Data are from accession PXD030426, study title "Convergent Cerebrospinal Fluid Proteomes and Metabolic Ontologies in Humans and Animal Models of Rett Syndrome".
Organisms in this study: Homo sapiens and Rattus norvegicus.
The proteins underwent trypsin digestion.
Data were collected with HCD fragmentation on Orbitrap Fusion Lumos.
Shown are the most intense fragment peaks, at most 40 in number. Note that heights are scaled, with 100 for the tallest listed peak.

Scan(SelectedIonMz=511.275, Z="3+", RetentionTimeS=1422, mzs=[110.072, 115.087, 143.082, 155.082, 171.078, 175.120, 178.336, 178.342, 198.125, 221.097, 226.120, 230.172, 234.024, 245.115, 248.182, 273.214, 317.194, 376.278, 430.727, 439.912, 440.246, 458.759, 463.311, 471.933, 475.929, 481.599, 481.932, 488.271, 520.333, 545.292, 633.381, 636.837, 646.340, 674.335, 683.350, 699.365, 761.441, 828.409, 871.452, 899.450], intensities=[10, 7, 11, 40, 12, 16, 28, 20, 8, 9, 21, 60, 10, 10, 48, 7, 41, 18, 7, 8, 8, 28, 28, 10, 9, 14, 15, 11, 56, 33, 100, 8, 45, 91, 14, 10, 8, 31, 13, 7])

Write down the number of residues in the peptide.
Number of residues: 12.

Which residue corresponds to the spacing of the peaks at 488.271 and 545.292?
Subtraction gives 57.021, which matches the residue mass of glycine (G) (57.021).

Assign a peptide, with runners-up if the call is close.
(+229.16)-GNSGEPGAP(+15.99)GSK(+229.16)
Confidence: 0.90

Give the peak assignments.
376.28  y1
463.31  y2
520.33  y3
633.38  y4
317.19  y4(2+)
761.44  y6
488.27  b3
545.29  b4
674.34  b5
828.41  b7
899.45  b8
646.34  a5
871.45  a8
143.08  int(P(+15.99)G-28)
155.08  int(PG)
171.08  int(P(+15.99)G)
226.12  int(PGA)
230.17  intact tag

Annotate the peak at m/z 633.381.
Peak m/z 633.381 -> y4: the last 4 residues (PGSK), charge 1+.